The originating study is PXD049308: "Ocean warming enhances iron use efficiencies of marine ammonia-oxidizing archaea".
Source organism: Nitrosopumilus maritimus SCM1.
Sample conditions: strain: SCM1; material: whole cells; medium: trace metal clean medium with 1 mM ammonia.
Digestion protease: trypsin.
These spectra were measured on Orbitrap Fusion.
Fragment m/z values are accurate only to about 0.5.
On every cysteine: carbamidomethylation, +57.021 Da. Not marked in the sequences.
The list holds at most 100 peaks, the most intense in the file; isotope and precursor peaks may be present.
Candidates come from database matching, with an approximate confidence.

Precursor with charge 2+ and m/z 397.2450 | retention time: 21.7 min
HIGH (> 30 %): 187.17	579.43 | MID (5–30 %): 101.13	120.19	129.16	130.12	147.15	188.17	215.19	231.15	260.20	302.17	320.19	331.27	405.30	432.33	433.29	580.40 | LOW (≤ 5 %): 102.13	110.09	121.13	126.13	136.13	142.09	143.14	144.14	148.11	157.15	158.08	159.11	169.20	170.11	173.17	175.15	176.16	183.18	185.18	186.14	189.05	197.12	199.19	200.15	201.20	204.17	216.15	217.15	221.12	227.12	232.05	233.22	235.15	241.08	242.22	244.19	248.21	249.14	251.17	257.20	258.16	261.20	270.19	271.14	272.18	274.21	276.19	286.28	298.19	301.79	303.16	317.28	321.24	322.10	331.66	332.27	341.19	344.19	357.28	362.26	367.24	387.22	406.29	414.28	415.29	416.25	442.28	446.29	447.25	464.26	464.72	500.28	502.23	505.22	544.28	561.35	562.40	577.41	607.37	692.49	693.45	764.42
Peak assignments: 120.19 = Imm-F; 129.16 = y1-H2O; 147.15 = y1; 187.17 = a2; 215.19 = b2; 260.20 = y2; 331.27 = y3; 415.29 = y4-NH3; 416.25 = y4-NH3 iso1; 432.33 = y4; 561.35 = y5-H2O; 579.43 = y5; 580.40 = y5 iso1
Proposed sequence: TIFTAIK
Posterior probability: 99%
Lower-ranked matches: n/a
PTMs: none | Molecular formula: C38H64N8O10 | Monoisotopic mass: 792.4745 Da | Matched intensity: 54% | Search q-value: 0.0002 | Taxon: Nitrosopumilus maritimus | Observed mass: 792.475 Da | Order not fixed by the main ion series: T1-I2